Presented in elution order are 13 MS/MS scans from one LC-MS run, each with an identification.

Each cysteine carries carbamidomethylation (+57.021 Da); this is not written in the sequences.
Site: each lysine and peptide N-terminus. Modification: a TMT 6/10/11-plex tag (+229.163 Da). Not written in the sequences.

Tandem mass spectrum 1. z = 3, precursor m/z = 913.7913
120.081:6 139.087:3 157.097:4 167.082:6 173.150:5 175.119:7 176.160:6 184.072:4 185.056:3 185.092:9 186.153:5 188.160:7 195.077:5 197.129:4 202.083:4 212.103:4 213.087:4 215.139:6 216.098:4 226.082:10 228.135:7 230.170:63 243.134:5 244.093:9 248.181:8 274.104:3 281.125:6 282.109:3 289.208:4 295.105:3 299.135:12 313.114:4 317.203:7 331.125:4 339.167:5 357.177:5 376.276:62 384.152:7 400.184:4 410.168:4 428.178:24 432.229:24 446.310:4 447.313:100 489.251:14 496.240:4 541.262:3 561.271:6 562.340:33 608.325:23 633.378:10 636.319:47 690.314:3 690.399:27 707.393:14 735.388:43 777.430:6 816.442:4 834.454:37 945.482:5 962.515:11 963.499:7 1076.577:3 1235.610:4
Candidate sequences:
  SDGFVVQTGDPSNELEGSGADAK picked at isotope +1 - confident, 99%
PTMs: only the fixed ones
Formula: C110[13C]8H186N28[15N]2O44
Taxon: Emiliania huxleyi
Order taken from the database: T8-D10, P11-E14, E16-G17
Interpreted peaks:
ion	m/z
imm. F	120.081
int PS-CO	157.097
int PS-H2O	167.082
int SN-H2O	184.072
int PS	185.092
int SN	202.083
int DP	213.087
int EL-CO	215.139
int SGA	216.098
int NE-H2O	226.082
int VQ	228.135
tag ion	230.170
int EL	243.134
int NE	244.093
int TGD	274.104
int PSN-H2O	281.125
a(1)+	289.208
int PSN	299.135
int SNE-H2O	313.114
b(1)+	317.203
int SNE	331.125
int NEL-H2O	339.167
int NEL	357.177
y(1)+	376.276
int PSNE	428.178
b(2)+	432.229
y(2)+	447.313
b(3)+	489.251
int PSNEL	541.262
y(3)+	562.340
a(4)+	608.325
y(4)+	633.378
b(4)+	636.319
y(5)+	690.399
a(5)+	707.393
b(5)+	735.388
y(6)+	777.430
b(6)-H2O+	816.442
b(6)+	834.454
b(7)-NH3+	945.482
b(7)+	962.515
y(8)+	963.499
y(9)+	1076.577
b(10)+	1235.610

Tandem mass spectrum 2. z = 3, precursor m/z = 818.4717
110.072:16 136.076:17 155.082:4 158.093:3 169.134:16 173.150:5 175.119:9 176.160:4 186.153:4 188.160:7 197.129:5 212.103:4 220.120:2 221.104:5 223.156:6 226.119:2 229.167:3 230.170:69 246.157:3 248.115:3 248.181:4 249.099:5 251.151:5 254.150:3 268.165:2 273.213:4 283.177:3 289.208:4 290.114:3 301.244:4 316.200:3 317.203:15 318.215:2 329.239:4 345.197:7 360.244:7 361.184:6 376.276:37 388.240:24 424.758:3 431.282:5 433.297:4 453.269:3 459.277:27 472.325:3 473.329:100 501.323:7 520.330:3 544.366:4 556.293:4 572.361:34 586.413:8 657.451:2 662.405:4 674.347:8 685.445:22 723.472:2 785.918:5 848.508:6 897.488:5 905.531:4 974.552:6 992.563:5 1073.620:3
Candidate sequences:
  SAAILYGSVGGPVAEQHLPK picked at isotope +1 - confident, 99%
PTMs: only the fixed ones
Formula: C106[13C]8H184N26[15N]2O31
Order taken from the database: V9-Q16
Interpreted peaks:
ion	m/z
imm. H	110.072
imm. Y	136.076
int GP	155.082
int PV-CO	169.134
int PV	197.129
int GGP	212.103
int HL-CO	223.156
tag ion	230.170
int HL	251.151
int GPV	254.150
int PVA	268.165
a(1)+	289.208
b(1)+	317.203
a(2)+	360.244
y(1)+	376.276
b(2)+	388.240
a(3)+	431.282
b(3)+	459.277
y(2)+	473.329
a(4)+	544.366
b(4)+	572.361
y(3)+	586.413
a(5)+	657.451
b(5)+	685.445
y(4)+	723.472
b(6)+	848.508
b(7)+	905.531
b(8)-H2O+	974.552
b(8)+	992.563
b(9)-H2O+	1073.620

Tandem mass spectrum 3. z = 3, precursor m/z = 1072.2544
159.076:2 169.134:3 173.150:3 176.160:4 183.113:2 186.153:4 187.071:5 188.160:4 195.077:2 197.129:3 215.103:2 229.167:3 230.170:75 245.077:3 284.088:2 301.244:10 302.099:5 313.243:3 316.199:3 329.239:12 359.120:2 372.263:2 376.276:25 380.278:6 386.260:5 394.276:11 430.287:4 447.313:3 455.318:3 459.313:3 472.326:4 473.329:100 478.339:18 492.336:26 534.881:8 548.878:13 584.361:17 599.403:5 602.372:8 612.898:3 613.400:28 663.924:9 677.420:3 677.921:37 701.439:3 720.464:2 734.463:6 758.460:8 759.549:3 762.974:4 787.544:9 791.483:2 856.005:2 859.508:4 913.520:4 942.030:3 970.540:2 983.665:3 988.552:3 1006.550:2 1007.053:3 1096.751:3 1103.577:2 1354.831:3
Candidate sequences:
  VTKPVIEEIGGEDGEVDETGVEPK picked at isotope +1 - confident, 99%
PTMs: only the fixed ones
Formula: C132[13C]12H236N29[15N]3O49
Taxon: Emiliania huxleyi
Order taken from the database: P4-V5
Interpreted peaks:
ion	m/z
int TG	159.076
int PV-CO	169.134
int GE	187.071
int PV	197.129
int VD	215.103
tag ion	230.170
int ED	245.077
int GED-H2O	284.088
a(1)+	301.244
int GED	302.099
b(1)+	329.239
int GGED	359.120
y(1)+	376.276
b(3)++	394.276
b(2)+	430.287
y(2)-H2O+	455.318
int TK	459.313
y(2)+	473.329
b(5)++	492.336
b(6)++	548.878
y(3)-H2O+	584.361
y(3)+	602.372
b(7)++	613.400
b(8)++	677.921
y(4)+	701.439
b(9)++	734.463
y(5)+	758.460
a(3)+	759.549
b(10)++	762.974
b(3)+	787.544
b(11)++	791.483
b(12)++	856.005
y(6)+	859.508
b(13)++	913.520
b(14)++	942.030
y(7)-H2O+	970.540
b(5)+	983.665
y(7)+	988.552
b(15)++	1006.550
b(15)++ 13C	1007.053
b(6)+	1096.751
y(8)+	1103.577
b(8)+	1354.831

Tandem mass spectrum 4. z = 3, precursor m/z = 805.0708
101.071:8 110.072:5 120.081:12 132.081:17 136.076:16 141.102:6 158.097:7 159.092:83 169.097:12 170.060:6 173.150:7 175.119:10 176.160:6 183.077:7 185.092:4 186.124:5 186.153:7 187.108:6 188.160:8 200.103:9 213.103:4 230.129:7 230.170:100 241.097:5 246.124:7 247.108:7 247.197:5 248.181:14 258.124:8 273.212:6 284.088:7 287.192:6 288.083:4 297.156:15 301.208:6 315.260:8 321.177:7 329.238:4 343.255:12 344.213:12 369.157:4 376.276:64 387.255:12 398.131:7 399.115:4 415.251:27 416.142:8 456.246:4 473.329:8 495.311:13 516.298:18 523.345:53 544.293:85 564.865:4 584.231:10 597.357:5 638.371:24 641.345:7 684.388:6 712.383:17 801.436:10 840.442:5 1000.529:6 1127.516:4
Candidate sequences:
  GGAEPAQGDDVWAQYDFK picked at isotope +1 - confident, 99%
PTMs: only the fixed ones
Formula: C103[13C]8H160N24[15N]2O34
Taxon: Emiliania huxleyi
Order taken from the database: G8-D10, V11-W12, A13-Q14
Interpreted peaks:
ion	m/z
imm. Q	101.071
imm. F	120.081
imm. Y	136.076
int PA-CO	141.102
imm. W	159.092
int PA	169.097
int AQ	200.103
int WA-CO	230.129
tag ion	230.170
int WA	258.124
b(1)+	287.192
int GDD	288.083
int PAQ	297.156
b(2)+	344.213
y(1)+	376.276
a(3)+	387.255
b(3)+	415.251
int QGDD	416.142
y(5)-H2O++	456.246
a(4)+	516.298
y(2)+	523.345
b(4)+	544.293
int PAQGDD	584.231
y(3)+	638.371
b(5)+	641.345
a(6)+	684.388
b(6)+	712.383
y(4)+	801.436
b(7)+	840.442
y(6)+	1000.529
b(10)+	1127.516

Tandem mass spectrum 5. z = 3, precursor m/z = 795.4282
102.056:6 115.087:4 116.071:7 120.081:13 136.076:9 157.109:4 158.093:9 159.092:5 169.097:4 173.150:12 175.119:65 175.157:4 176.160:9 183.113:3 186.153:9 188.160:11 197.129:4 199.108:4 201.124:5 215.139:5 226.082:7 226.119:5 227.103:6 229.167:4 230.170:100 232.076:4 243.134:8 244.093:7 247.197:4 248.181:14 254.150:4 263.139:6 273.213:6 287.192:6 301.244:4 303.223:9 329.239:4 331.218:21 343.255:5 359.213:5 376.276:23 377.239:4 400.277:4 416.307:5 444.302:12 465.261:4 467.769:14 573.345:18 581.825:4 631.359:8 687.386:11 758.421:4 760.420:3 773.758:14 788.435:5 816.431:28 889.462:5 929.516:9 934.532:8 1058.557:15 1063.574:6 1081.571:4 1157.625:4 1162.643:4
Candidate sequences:
  TLENELEVVEGM[Oxidation]KFDR picked at isotope +1 - confident, 99%
PTMs: oxidation on M12
Formula: C98[13C]8H173N23[15N]2O34S
Taxon: Emiliania huxleyi
Order taken from the database: V9-D15
Interpreted peaks:
ion	m/z
imm. E	102.056
imm. F	120.081
y(1)-H2O+	157.109
y(1)-NH3+	158.093
y(1)+	175.119
tag ion	230.170
a(1)+	303.223
b(1)+	331.218
a(2)+	416.307
b(2)+	444.302
b(3)+	573.345
b(4)+	687.386
parent-CH4SO+++	773.758
a(5)+	788.435
b(5)+	816.431
b(6)+	929.516
y(6)-CH4SO+	934.532
b(7)+	1058.557
y(7)-CH4SO+	1063.574
b(8)+	1157.625
y(8)-CH4SO+	1162.643

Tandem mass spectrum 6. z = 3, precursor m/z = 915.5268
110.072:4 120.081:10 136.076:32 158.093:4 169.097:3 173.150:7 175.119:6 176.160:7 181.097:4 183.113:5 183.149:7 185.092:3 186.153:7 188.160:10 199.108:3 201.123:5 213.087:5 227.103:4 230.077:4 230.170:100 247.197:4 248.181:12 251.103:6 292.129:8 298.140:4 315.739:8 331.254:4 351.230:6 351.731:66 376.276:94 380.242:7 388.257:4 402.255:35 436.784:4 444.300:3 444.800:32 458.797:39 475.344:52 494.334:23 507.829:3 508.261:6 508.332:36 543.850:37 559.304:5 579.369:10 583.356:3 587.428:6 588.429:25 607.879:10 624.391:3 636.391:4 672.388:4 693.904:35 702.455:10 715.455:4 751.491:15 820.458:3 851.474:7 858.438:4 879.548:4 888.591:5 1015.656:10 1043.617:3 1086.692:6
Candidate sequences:
  KDTLVAAGGDLSDYQYIVK picked at isotope +1 - confident, 99%
PTMs: only the fixed ones
Formula: C116[13C]12H206N25[15N]3O37
Order taken from the database: L11-D13
Interpreted peaks:
ion	m/z
imm. Y	136.076
int LS-H2O	183.113
int LS	201.123
int GGD	230.077
tag ion	230.170
int YQ	292.129
b(2)++	351.731
y(1)+	376.276
b(3)++	402.255
b(4)++	458.797
y(2)+	475.344
b(5)++	508.332
b(6)++	543.850
b(7)++	579.369
b(1)+	587.428
y(3)+	588.429
b(8)++	607.879
b(9)++	636.391
b(10)++	693.904
b(2)+	702.455
y(4)+	751.491
b(13)++	851.474
y(5)+	879.548
b(5)+	1015.656
b(6)+	1086.692

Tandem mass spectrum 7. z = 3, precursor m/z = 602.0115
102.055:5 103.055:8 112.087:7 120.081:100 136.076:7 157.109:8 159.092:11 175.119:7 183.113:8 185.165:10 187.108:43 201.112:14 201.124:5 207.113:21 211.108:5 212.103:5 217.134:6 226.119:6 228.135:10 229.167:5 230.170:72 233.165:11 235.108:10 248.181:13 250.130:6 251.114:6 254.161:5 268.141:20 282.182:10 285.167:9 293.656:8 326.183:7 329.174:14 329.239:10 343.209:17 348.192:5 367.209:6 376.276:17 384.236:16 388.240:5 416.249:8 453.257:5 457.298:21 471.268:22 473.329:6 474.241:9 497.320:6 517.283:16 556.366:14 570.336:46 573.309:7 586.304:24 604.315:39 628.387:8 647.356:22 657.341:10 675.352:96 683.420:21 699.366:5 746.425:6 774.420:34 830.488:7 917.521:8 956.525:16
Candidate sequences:
  GTESAVLSFIVQRPA - confident, 99%
PTMs: only the fixed ones
Formula: C78[13C]4H135N20[15N]O24
Taxon: Emiliania huxleyi
Cleavage: one end was not made by the enzyme
Order taken from the database: G1-T2, P14-A15
Interpreted peaks:
ion	m/z
imm. E	102.055
imm. R-NH3	112.087
imm. F	120.081
int LS-H2O	183.113
y(2)+	187.108
int LS	201.124
int SF-CO	207.113
int VQ	228.135
tag ion	230.170
int SF	235.108
int RP	254.161
int QR	285.167
y(3)-NH3+	326.183
y(3)+	343.209
int LSF	348.192
int VQR	384.236
b(2)+	388.240
y(4)-H2O+	453.257
y(4)+	471.268
int IVQR	497.320
b(3)+	517.283
y(5)+	570.336
b(4)-H2O+	586.304
b(4)+	604.315
a(5)+	647.356
b(5)-H2O+	657.341
b(5)+	675.352
y(6)+	683.420
a(6)+	746.425
b(6)+	774.420
y(7)+	830.488
y(8)+	917.521
b(8)-H2O+	956.525

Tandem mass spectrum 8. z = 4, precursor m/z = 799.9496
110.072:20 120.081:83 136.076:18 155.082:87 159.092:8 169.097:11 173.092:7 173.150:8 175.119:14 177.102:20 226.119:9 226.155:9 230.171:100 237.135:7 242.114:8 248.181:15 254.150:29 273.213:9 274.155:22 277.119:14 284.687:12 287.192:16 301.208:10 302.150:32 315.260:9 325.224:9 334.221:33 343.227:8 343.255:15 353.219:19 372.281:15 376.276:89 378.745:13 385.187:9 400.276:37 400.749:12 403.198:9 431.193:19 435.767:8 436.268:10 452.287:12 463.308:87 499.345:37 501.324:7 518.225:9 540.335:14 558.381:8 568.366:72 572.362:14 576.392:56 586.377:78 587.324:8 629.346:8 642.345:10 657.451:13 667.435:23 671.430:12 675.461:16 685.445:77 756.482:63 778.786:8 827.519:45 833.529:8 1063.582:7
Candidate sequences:
  GLVSVAAPGFESPGVVVVHTDDSAVLSK picked at isotope +1 - fairly confident, 90%
PTMs: only the fixed ones
Formula: C138[13C]8H237N33[15N]2O44
Taxon: Emiliania huxleyi
Order taken from the database: P8-T20, S23-A24
Interpreted peaks:
ion	m/z
imm. H	110.072
imm. F	120.081
int PG	155.082
int AP	169.097
int APG	226.119
tag ion	230.171
int VH	237.135
int SPG	242.114
int PGV	254.150
int FE	277.119
b(1)+	287.192
int PGF	302.150
int PGVV	353.219
a(2)+	372.281
y(1)+	376.276
b(2)+	400.276
int PGFE	431.193
int PGVVV	452.287
y(2)+	463.308
b(3)+	499.345
int PGFES	518.225
y(3)-H2O+	558.381
b(4)-H2O+	568.366
y(3)+	576.392
b(4)+	586.377
y(10)-H2O++	642.345
y(4)-H2O+	657.451
b(5)-H2O+	667.435
y(4)+	675.461
b(5)+	685.445
b(6)+	756.482
b(7)+	827.519
y(6)+	833.529
y(8)+	1063.582

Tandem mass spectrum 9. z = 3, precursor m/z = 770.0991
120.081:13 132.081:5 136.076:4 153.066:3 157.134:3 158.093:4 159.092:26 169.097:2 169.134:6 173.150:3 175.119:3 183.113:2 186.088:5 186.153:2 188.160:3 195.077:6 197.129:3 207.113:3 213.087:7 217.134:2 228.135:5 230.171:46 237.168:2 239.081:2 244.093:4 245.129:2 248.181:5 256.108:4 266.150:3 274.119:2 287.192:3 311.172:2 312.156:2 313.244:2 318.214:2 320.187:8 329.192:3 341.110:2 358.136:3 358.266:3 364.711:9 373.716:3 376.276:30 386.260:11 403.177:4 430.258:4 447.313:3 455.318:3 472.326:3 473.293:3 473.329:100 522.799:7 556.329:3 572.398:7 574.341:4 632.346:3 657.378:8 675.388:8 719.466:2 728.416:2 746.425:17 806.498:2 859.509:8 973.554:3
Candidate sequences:
  GVSTTALNAGDVWSFVPK picked at isotope +1 - confident, 99%
PTMs: only the fixed ones
Formula: C100[13C]8H169N23[15N]2O30
Order taken from the database: G10-W13
Interpreted peaks:
ion	m/z
imm. F	120.081
int NA-CO	158.093
imm. W	159.092
int VP-CO	169.134
int NA	186.088
int VP	197.129
int LN	228.135
tag ion	230.171
y(2)++	237.168
int AGD	244.093
int WS-H2O	256.108
int WS	274.119
b(1)+	287.192
int NAGD	358.136
a(2)+	358.266
y(1)+	376.276
b(2)+	386.260
y(2)-H2O+	455.318
b(3)+	473.293
y(2)+	473.329
b(4)-H2O+	556.329
y(3)+	572.398
b(4)+	574.341
y(9)++	632.346
b(5)-H2O+	657.378
b(5)+	675.388
y(4)+	719.466
b(6)-H2O+	728.416
b(6)+	746.425
y(5)+	806.498
b(7)+	859.509
b(8)+	973.554

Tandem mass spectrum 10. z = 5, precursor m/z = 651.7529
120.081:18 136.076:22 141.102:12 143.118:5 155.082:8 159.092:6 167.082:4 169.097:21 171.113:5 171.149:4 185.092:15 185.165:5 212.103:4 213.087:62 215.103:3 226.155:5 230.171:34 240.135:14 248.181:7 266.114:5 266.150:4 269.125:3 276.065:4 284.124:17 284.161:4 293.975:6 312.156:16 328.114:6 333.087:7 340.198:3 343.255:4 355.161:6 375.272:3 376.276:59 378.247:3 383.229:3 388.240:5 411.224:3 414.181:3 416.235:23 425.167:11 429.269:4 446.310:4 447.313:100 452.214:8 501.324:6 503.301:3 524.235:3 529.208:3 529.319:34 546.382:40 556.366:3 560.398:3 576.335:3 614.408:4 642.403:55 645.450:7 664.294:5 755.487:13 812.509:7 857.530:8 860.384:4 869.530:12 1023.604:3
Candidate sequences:
  GEILIGGPGVCDGYLVDPAAPDPDVVAK picked at isotope +2 - fairly confident, 90%
PTMs: only the fixed ones
Formula: C140[13C]8H236N32[15N]2O45S
Order taken from the database: G1-E2, P8-G9, V10-D22, P23-D24
Interpreted peaks:
ion	m/z
imm. Y	136.076
int PA-CO	141.102
int IG-CO	143.118
int GP	155.082
int PA	169.097
int IG	171.113
int DP-CO	185.092
int GGP	212.103
int DP	213.087
int VD	215.103
tag ion	230.171
int PAA	240.135
int GGPG	269.125
int CD	276.065
int DPA	284.124
int VDP	312.156
int DPD	328.114
int CDG	333.087
int DPAA	355.161
y(1)+	376.276
a(2)+	388.240
int PDVV	411.224
int PGVC	414.181
b(2)+	416.235
int PDPD	425.167
y(6)++	429.269
y(2)+	447.313
int PAAPD	452.214
a(3)+	501.324
int PDPDV	524.235
int PGVCD	529.208
b(3)+	529.319
y(3)+	546.382
a(4)+	614.408
b(4)+	642.403
y(4)+	645.450
b(5)+	755.487
b(6)+	812.509
y(6)+	857.530
b(7)+	869.530
b(9)+	1023.604

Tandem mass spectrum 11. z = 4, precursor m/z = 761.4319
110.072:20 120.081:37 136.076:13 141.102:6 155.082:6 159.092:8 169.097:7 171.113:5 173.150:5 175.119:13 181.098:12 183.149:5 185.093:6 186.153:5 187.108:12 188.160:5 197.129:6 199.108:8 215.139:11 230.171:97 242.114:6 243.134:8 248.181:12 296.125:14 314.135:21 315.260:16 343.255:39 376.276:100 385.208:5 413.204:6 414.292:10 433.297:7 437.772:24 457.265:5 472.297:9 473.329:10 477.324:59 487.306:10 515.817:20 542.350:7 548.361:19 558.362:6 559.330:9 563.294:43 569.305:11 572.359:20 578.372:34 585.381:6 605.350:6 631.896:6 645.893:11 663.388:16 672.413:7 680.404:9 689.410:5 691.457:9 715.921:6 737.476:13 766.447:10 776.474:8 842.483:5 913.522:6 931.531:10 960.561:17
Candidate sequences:
  LPPTVHVGLFSATM[Oxidation]PTDVLELTTK picked at isotope +1 - fairly confident, 95%
PTMs: oxidation on M14
Formula: C133[13C]8H231N29[15N]2O40S
Taxon: Emiliania huxleyi
Order taken from the database: P2-V5, A12-E20
Interpreted peaks:
ion	m/z
imm. H	110.072
imm. F	120.081
int GL	171.113
int PT-H2O	181.098
int LT-H2O	197.129
int PT	199.108
int LT	215.139
tag ion	230.171
int LE	243.134
int PTD-H2O	296.125
int PTD	314.135
a(1)+	315.260
b(1)+	343.255
y(1)+	376.276
int PTDV	413.204
b(6)++	437.772
int LELT	457.265
y(2)+	477.324
b(7)++	487.306
b(8)++	515.817
b(9)++	572.359
y(3)+	578.372
b(10)++	645.893
b(11)-H2O++	680.404
b(11)++	689.410
y(4)+	691.457
b(12)-H2O++	715.921
b(5)+	737.476
b(13)-H2O++	766.447

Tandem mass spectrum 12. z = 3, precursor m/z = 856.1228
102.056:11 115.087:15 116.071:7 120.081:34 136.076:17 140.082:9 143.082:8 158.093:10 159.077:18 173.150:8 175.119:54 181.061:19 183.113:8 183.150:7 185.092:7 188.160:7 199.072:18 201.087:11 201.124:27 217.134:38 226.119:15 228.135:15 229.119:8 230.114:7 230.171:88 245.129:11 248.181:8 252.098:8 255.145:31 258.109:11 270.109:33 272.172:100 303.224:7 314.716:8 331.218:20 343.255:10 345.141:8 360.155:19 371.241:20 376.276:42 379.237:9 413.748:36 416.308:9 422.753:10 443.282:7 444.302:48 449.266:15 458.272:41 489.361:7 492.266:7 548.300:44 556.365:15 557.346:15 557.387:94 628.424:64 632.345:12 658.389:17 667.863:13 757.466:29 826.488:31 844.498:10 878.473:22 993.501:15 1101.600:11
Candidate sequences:
  TLLAESAADLNPFDGYTVSVPR picked at isotope +1 - confident, 99%
PTMs: only the fixed ones
Formula: C112[13C]4H182N27[15N]O37
Taxon: Emiliania huxleyi
Order taken from the database: A7-D9, L10-F13, G15-Y16
Interpreted peaks:
ion	m/z
imm. E	102.056
int AA-CO	115.087
imm. F	120.081
imm. Y	136.076
int AA	143.082
y(1)-NH3+	158.093
int SA	159.077
y(1)+	175.119
int TV-H2O	183.113
int AE	201.087
int TV	201.124
int PF-CO	217.134
int LN	228.135
int DL	229.119
int SAA	230.114
tag ion	230.171
int PF	245.129
y(2)-NH3+	255.145
int AAD	258.109
y(2)+	272.172
a(1)+	303.224
b(1)+	331.218
int SAAD	345.141
int PFD	360.155
y(3)+	371.241
a(2)+	416.308
b(2)+	444.302
y(4)+	458.272
y(5)+	557.346
b(3)+	557.387
b(4)+	628.424
y(6)+	658.389
b(5)+	757.466
b(6)-H2O+	826.488
b(6)+	844.498
y(8)+	878.473
y(9)+	993.501
b(9)+	1101.600

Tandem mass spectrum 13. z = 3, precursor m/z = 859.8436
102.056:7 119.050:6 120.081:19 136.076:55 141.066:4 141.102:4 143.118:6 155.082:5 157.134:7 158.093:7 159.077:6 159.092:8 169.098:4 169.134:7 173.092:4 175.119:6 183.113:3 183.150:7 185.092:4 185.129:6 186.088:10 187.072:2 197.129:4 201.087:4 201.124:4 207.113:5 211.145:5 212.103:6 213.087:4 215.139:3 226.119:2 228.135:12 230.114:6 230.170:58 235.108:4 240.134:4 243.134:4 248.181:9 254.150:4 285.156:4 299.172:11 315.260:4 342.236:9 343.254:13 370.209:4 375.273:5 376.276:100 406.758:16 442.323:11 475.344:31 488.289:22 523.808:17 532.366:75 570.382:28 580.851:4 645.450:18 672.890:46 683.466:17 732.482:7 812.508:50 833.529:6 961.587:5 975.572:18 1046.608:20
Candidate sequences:
  LVQIEYALNAVATGATSLGVK picked at isotope +1 - confident, 99%
PTMs: only the fixed ones
Formula: C111[13C]8H200N26[15N]2O34
Taxon: Emiliania huxleyi
Order taken from the database: L8-T13, G14-A15
Interpreted peaks:
ion	m/z
imm. E	102.056
imm. Y	136.076
int TG-H2O	141.066
int AT-H2O	155.082
int AL-CO	157.134
int NA-CO	158.093
int TG	159.077
int AT	173.092
int SL-H2O	183.113
int AL	185.129
int NA	186.088
int SL	201.124
int YA-CO	207.113
int ATG-H2O	212.103
int IE-CO	215.139
int VQ	228.135
int ATG	230.114
tag ion	230.170
int YA	235.108
int IE	243.134
int NAV	285.156
int ALN	299.172
a(1)+	315.260
b(1)+	343.254
int ALNA	370.209
y(1)+	376.276
b(2)+	442.323
y(2)+	475.344
y(3)+	532.366
b(3)+	570.382
y(4)+	645.450
b(4)+	683.466
y(5)+	732.482
b(5)+	812.508
y(6)+	833.529
y(8)+	961.587
b(6)+	975.572
b(7)+	1046.608

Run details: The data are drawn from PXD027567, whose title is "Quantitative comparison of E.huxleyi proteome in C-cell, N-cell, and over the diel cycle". The origin of the sample is Emiliania huxleyi. Cells sonicated in SDS buffer, FASP/on-filter tryptic digest, TMT labelling, C18 desalting; nanoLC (EASY-nLC 1000, C18, 4 h gradient) on Q Exactive HF. The digest was prepared with trypsin. Run on Q Exactive HF, fragmented with HCD.